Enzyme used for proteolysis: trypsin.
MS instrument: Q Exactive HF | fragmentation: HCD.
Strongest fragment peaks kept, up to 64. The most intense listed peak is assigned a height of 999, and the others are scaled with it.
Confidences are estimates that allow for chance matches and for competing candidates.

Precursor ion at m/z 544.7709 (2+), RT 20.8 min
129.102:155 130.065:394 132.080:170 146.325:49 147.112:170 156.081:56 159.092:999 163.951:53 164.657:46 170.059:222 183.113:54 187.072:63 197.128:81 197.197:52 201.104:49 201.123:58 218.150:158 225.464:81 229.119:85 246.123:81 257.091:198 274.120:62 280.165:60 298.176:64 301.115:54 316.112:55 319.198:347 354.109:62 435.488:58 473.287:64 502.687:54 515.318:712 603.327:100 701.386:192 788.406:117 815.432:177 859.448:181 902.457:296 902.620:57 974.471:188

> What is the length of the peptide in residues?
Number of residues: 10.

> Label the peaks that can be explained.
129.102 y_1-H2O | 147.112 y_1 | 159.092 W immonium | 187.072 internal GE | 197.128 internal PV | 201.123 y_2-NH3 | 218.150 y_2 | 246.123 a_2 | 274.120 b_2 | 280.165 internal PVT-H2O | 298.176 internal PVT | 301.115 internal NGE | 319.198 y_3 | 515.318 y_5 | 701.386 y_7 | 815.432 y_8 | 902.457 y_9

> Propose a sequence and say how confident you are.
{"WSNGEPVTAK": "high, 99%"}

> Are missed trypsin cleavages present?
There are none.

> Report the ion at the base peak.
It is W immonium at m/z 159.092: the immonium ion of tryptophan.